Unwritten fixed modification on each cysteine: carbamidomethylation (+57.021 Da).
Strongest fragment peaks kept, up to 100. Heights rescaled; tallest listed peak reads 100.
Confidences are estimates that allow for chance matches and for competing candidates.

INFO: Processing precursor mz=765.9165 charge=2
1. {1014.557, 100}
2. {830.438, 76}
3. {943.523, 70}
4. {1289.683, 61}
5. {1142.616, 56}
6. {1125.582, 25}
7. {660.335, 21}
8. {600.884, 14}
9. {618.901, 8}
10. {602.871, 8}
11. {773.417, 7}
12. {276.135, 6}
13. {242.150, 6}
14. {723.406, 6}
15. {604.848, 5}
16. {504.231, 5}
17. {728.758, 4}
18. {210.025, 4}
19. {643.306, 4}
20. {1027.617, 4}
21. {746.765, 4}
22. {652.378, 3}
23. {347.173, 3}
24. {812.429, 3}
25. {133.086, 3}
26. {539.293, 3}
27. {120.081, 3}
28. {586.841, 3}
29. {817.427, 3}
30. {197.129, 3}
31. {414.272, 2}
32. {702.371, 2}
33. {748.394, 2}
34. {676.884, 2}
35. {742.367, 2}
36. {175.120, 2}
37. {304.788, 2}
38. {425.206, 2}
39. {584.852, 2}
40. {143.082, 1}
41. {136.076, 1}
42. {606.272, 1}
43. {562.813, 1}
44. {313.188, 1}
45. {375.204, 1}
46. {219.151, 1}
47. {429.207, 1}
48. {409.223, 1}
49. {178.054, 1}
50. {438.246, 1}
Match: AAVFQALGIRPDTTA
Match confidence: 99%
Modified residues: none
Calculated monoisotopic mass: 1529.8202 Da
Share of listed intensity explained: 82%
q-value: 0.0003
Source protein: Uncharacterized protein (CHLRE_10g420000v5, A0A2K3D943)
Fragment ions: 504.231 y5, 660.335 y6, 773.417 y7, 830.438 y8, 943.523 y9, 1014.557 y10, 1142.616 y11, 1289.683 y12, 143.082 b2, 242.150 b3, 1027.617 b10, 643.306 y6-NH3, 812.429 y8-H2O, 1125.582 y11-NH3, 562.813 y11-H2O^2, 276.135 internal FQ, 313.188 internal QAL, 347.173 internal FQA, 375.204 internal VFQ, 120.081 imm(F)

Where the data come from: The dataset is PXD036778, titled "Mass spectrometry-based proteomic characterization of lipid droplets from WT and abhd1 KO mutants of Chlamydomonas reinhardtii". Species sampled: Chlamydomonas reinhardtii. Sample details: material: isolated lipid droplets; treatment: nitrogen starvation; genotype: abhd1-1 knockout. Digest: trypsin. The instrument was Q Exactive HF.